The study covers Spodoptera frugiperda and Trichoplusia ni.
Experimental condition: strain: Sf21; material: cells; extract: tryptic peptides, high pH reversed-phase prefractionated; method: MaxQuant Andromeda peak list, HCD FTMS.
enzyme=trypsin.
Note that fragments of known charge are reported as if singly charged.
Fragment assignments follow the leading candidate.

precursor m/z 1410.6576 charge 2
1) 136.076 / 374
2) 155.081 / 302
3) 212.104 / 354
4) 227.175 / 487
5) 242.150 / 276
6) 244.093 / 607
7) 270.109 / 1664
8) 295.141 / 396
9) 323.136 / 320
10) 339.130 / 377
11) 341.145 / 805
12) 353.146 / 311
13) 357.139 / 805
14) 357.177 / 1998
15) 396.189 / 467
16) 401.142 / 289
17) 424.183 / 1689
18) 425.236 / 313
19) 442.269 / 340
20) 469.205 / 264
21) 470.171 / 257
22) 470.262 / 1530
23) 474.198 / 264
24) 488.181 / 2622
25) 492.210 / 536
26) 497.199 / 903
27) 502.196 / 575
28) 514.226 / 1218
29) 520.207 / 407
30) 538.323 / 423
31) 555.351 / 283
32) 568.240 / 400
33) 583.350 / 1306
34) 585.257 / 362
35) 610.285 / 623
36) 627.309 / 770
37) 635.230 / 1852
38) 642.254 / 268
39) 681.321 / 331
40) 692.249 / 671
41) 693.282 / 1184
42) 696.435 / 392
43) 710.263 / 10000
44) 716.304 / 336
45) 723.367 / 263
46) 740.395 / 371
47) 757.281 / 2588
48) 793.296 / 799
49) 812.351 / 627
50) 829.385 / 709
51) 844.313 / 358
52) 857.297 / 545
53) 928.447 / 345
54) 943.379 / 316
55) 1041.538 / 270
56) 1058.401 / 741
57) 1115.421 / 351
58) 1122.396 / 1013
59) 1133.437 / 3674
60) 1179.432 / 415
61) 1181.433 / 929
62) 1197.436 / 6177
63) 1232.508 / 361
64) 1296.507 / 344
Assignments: immonium Y (136.08); PGG internal (212.10); GGE internal (244.09); PGD internal (270.11); PGGE internal (341.15); PGDS internal (357.14); b(3) (357.18); N[Deamidated]GNN internal (401.14); a(4) (442.27); b(4) (470.26); PGGEM[Oxidation] internal (488.18); PGDSY internal (520.21); a(5) (555.35); b(5) (583.35); PGDSYD internal (635.23); y(7)-H2O (692.25); b(6) (696.44); y(7) (710.26); y(8)-CH4SO (793.30); y(8) (857.30); y(12)-CH4SO (1133.44); y(12)-H2O (1179.43); y(12) (1197.44); y(13)-CH4SO (1232.51); y(13) (1296.51)
Top candidate: LDQILLN[Deamidated]GNNIAMLVPGGEM[Oxidation]PGDSYDG
ID confidence: low, 60%
Runners-up: LDQILLNGN[Deamidated]NIAMLVPGGEM[Oxidation]PGDSYDG (very low, 10%); LDQILLNGNN[Deamidated]IAMLVPGGEM[Oxidation]PGDSYDG (very low, 10%); none of these (very low, 20%)
Too few site-determining ions to place the modification firmly.
Measured neutral mass: 2819.301 Da